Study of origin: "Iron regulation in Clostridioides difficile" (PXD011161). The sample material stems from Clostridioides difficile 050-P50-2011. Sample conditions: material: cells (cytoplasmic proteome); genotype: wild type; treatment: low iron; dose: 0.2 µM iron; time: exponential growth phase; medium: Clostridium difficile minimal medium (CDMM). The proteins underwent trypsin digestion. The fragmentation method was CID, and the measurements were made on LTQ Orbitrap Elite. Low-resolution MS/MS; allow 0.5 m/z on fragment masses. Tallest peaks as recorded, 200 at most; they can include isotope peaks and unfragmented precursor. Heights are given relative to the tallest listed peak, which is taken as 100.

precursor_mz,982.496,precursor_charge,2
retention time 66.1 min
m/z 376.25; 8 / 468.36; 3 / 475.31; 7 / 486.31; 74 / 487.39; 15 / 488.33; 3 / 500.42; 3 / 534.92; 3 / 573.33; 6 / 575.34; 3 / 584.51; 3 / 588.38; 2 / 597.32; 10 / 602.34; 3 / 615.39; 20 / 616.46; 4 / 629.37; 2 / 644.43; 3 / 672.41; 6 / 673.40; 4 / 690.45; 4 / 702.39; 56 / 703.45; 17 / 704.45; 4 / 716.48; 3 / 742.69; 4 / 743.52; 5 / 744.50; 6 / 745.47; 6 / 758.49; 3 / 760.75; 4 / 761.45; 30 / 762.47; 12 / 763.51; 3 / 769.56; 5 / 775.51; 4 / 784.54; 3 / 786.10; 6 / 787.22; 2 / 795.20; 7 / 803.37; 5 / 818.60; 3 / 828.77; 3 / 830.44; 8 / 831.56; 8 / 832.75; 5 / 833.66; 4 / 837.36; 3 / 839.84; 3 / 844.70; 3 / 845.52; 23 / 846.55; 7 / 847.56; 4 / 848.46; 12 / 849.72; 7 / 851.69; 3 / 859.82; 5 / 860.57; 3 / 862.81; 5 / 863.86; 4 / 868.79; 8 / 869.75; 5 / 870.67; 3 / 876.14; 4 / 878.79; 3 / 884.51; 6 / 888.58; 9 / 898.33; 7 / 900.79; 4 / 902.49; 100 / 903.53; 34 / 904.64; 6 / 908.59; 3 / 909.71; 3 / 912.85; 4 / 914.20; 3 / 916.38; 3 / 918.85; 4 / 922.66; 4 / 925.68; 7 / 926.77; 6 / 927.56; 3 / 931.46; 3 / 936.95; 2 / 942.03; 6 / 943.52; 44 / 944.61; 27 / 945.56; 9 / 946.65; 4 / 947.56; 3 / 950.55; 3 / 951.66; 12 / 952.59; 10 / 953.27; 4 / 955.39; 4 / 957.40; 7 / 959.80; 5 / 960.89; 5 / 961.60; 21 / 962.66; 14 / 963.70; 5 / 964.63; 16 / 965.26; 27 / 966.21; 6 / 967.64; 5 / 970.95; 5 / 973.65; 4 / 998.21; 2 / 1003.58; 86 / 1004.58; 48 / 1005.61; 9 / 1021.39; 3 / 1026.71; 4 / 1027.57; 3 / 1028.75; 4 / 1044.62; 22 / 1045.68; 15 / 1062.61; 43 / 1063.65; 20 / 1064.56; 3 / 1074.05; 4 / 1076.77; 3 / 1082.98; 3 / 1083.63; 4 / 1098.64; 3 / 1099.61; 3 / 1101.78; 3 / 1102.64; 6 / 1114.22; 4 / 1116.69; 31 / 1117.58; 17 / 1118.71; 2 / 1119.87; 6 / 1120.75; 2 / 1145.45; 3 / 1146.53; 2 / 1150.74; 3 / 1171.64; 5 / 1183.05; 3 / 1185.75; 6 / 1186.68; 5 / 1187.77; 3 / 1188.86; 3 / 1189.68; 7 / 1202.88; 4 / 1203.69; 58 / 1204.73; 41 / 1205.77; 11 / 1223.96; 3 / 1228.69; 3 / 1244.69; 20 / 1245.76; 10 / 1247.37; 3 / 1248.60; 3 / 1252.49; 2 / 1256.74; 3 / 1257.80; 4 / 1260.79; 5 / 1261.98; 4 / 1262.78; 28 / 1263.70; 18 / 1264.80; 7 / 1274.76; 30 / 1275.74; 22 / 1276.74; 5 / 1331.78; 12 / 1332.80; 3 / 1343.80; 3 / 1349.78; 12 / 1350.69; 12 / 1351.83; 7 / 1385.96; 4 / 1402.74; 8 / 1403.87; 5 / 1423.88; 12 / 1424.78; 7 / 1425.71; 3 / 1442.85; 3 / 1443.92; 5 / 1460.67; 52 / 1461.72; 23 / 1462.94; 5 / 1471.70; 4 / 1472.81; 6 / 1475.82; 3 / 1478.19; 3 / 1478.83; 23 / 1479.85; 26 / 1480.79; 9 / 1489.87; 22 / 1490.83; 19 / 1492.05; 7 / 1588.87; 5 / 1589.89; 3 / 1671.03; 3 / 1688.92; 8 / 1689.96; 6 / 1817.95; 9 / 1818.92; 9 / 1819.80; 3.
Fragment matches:
486.31	y4
615.39	y5 +E
702.39	y6 +S
845.52	y7 +E[Methyl]
902.49	y8 +G
1003.58	y9 +T
1116.69	y10 +L
1203.69	y11 +S
1274.76	y12 +A
1402.74	y13 +Q
1489.87	y14 +S
1588.87	y15 +V
376.25	b3 +DLF
475.31	b4 +V
690.45	b6 +SQ
761.45	b7 +A
848.46	b8 +S
961.60	b9 +L
1062.61	b10 +T
1262.78	b12 +GE[Methyl]
1349.78	b13 +S
1478.83	b14 +E
1688.92	b16 +PI
1817.95	b17 +E
468.36	y4-H2O
597.32	y5-H2O
884.51	y8-H2O
1098.64	y10-H2O
1256.74	y12-H2O
1472.81	y14-NH3
672.41	b6-H2O
743.52	b7-H2O
744.50	b7-NH3
830.44	b8-H2O
831.56	b8-NH3
943.52	b9-H2O
1044.62	b10-H2O
1102.64	b11-NH3
1244.69	b12-H2O
1331.78	b13-H2O
1460.67	b14-H2O
487.39	y4 13C
616.46	y5 13C
703.45	y6 13C
762.47	b7 13C
832.75	b8-NH3 13C
846.55	y7 13C
903.53	y8 13C
944.61	b9-H2O 13C
962.66	b9 13C
1004.58	y9 13C
1045.68	b10-H2O 13C
1063.65	b10 13C
1117.58	y10 13C
1204.73	y11 13C
1245.76	b12-H2O 13C
1263.70	b12 13C
1275.74	y12 13C
1350.69	b13 13C
1403.87	y13 13C
1479.85	b14 13C
1490.83	y14 13C
1589.89	y15 13C
1689.96	b16 13C
1818.92	b17 13C
Possible peptides:
* DLFVSQASLTGE[Methyl]SEPIEK	good
PTMs: methylation on E12 | Backbone bonds with an ion: 14 of 17 | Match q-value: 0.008